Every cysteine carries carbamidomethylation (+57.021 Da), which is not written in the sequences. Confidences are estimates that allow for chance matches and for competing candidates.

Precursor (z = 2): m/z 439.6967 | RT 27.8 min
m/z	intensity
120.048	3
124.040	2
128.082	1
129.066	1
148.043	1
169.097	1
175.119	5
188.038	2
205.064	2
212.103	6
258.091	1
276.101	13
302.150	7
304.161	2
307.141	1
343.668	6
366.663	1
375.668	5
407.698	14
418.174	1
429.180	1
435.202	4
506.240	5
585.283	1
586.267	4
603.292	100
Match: AGM(ox)PAMER
P(correct): 99%
Elemental formula: C34H59N11O12S2
Calculated mass: 877.3786 Da
Source protein: RELT-like protein 2 (RELL2, Q8NC24)
Location: 214-221
Observed mass: 877.379 Da
Order taken from the database: A1-G2
Explained peaks: 129.066 (b(2)); 169.097 (int PA); 175.119 (y(1)); 205.064 (int GM(ox)); 212.103 (b(3)-64); 258.091 (b(3)-18); 276.101 (b(3)); 302.150 (y(5)(2+)); 304.161 (y(2)); 343.668 (y(6)-64(2+)); 366.663 (y(6)-18(2+)); 375.668 (y(6)(2+)); 407.698 (prec-64(2+)); 418.174 (y(3)-17); 429.180 (int PAME); 435.202 (y(3)); 506.240 (y(4)); 585.283 (y(5)-18); 586.267 (y(5)-17); 603.292 (y(5))

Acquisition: This sample is of Homo sapiens origin. Digest: trypsin. The method of fragmentation was HCD.